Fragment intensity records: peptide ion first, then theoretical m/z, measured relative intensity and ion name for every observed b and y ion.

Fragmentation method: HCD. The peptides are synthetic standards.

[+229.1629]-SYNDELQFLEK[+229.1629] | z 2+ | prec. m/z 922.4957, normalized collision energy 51
317.202 889 b1
376.276 270 y1
480.266 240 b2
505.318 100 y2
594.308 230 b3
618.402 40 y3
709.335 999 b4
765.471 10 y4
838.378 300 b5
951.462 50 b6
1079.521 10 b7

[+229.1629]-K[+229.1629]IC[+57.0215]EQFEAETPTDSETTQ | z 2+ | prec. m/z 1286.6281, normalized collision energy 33
147.076 170 y1
248.124 190 y2
349.172 70 y3
478.214 30 y4
565.246 30 y5
587.428 240 b1
700.512 180 b2
781.321 20 y7
797.421 869 b9++
847.945 999 b10++
860.543 70 b3
878.374 609 y8
946.995 90 b12++
979.421 150 y9
989.585 160 b4
1004.509 500 b13++
1048.025 90 b14++
1112.546 270 b15++
1117.644 260 b5
1163.070 100 b16++
1213.594 50 b17++
1264.712 170 b6
1393.755 340 b7
1464.792 220 b8
1593.835 300 b9
1694.882 220 b10

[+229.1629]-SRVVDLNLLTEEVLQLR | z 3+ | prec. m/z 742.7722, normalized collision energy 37
175.119 290 y1
288.203 70 y2
393.737 799 b5++
416.262 60 y3
450.279 100 b6++
507.301 999 b7++
529.346 140 y4
563.843 699 b8++
607.361 40 y10++
620.385 340 b9++
628.414 220 y5
670.909 100 b10++
735.430 110 b11++
757.457 300 y6
786.467 170 b5
799.951 220 b12++
849.485 60 b13++
886.499 300 y7
899.551 50 b6
987.547 719 y8
1013.594 250 b7
1100.631 230 y9
1126.678 80 b8
1440.842 110 y12

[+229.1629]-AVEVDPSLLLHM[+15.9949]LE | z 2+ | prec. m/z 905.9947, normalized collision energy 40
148.060 20 y1
301.207 190 b1
400.276 150 b2
408.180 30 y3
529.318 330 b3
545.239 50 y4
628.387 200 b4
702.408 10 b11++
743.414 999 b5
840.466 30 b6
927.498 270 b7
1040.583 240 b8
1153.667 170 b9
1266.751 90 b10

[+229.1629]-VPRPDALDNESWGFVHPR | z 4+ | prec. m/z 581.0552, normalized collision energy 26
175.119 20 y1
205.119 40 y3++
254.653 30 y4++
272.172 130 y2
291.700 10 b3++
328.187 40 y5++
329.239 10 b1
356.698 100 y6++
397.740 50 b5++
409.231 150 y3
433.258 10 b6++
449.738 110 y7++
489.800 40 b7++
493.254 50 y8++
508.299 140 y4
547.314 100 b8++
604.335 200 b9++
655.367 140 y5
668.857 360 b10++
684.016 60 b16+++
712.389 999 y6
805.412 70 b12++
833.923 240 b13++
898.468 110 y7
907.457 90 b14++
956.991 50 b15++
985.500 30 y8

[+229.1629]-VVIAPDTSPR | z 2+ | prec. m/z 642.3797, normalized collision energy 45
175.119 240 y1
272.172 280 y2
329.239 839 b1
359.204 90 y3
428.307 789 b2
460.251 999 y4
541.391 549 b3
575.278 20 y5
612.428 450 b4
672.331 110 y6
743.368 90 y7
824.508 110 b6
856.452 90 y8
925.556 20 b7
955.521 90 y9

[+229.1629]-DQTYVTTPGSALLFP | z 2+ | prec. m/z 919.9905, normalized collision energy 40
116.071 350 y1
263.139 150 y2
345.197 140 b1
473.256 140 b2
574.303 460 b3
737.367 999 b4
836.435 809 b5
937.483 549 b6
1038.531 679 b7
1350.674 50 b11

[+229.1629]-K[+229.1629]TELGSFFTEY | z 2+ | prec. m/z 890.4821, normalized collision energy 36
182.081 70 y1
311.124 20 y2
412.171 20 y3
494.316 250 b5++
537.832 999 b6++
587.428 100 b1
611.366 799 b7++
684.900 400 b8++
688.476 30 b2
735.424 160 b9++
799.945 80 b10++
817.518 100 b3
930.602 60 b4
987.624 70 b5
1074.656 150 b6
1221.724 110 b7
1368.793 40 b8

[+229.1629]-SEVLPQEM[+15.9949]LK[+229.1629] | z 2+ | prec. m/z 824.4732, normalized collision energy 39
317.202 170 b1
376.276 360 y1
446.245 929 b2
447.252 90 y5++
489.360 170 y2
495.778 20 y6++
545.313 999 b3
636.395 30 y3
658.397 799 b4
755.450 30 b5
765.438 20 y4
883.509 60 b6
990.549 70 y6
1012.551 50 b7

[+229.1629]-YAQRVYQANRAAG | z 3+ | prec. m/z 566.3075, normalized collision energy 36
147.076 388 y2
374.719 999 b4++
393.234 529 b1
424.253 188 b5++
464.271 517 b2
488.258 212 y5
505.785 317 b6++
559.295 940 y6
569.814 811 b7++
592.329 329 b3
605.333 540 b8++
652.845 540 y12++
662.354 729 b9++
687.353 694 y7
850.417 952 y8
949.485 505 y9

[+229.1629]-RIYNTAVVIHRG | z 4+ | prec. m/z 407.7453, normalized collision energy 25
185.103 50 y3++
232.140 30 y2
241.645 120 y4++
291.180 80 y5++
331.713 10 b3++
340.714 20 y6++
369.199 490 y3
388.734 50 b4++
439.258 280 b5++
474.777 779 b6++
482.283 529 y4
524.311 999 b7++
573.845 380 b8++
581.352 260 y5
680.420 40 y6
948.546 40 b6
1047.615 30 b7

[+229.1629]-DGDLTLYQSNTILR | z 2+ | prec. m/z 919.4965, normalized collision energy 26
175.119 220 y1
288.203 40 y2
345.197 310 b1
401.287 20 y3
402.219 40 b2
502.335 30 y4
517.246 999 b3
616.378 30 y5
630.330 140 b4
703.410 80 y6
731.377 140 b5
831.468 90 y7
844.461 150 b6
994.532 100 y8
1007.525 80 b7
1107.616 60 y9
1135.583 30 b8
1208.663 60 y10
1321.747 180 y11
1493.796 20 y13

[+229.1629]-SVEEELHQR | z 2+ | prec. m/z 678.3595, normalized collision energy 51
175.119 979 y1
303.178 250 y2
317.202 779 b1
416.271 400 b2
440.236 130 y3
545.313 879 b3
553.320 160 y4
674.356 999 b4
682.363 90 y5
803.398 739 b5
811.406 80 y6
916.482 50 b6

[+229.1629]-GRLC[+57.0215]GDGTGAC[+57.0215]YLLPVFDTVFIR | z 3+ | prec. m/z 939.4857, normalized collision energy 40
175.119 300 y1
222.150 30 b2++
288.203 50 y2
435.271 50 y3
443.293 30 b2
444.732 490 b6++
523.766 50 b8++
534.340 50 y4
552.277 190 b9++
587.795 260 b10++
635.388 599 y5
667.811 839 b11++
749.342 320 b12++
773.429 30 b5
805.884 190 b13++
862.427 60 b14++
888.456 250 b6
897.483 310 y7
945.477 30 b7
996.551 150 y8
1046.525 30 b8
1093.604 999 y9
1103.547 70 b9
1174.584 150 b10
1206.688 210 y10
1319.772 90 y11
1334.614 70 b11
1482.836 30 y12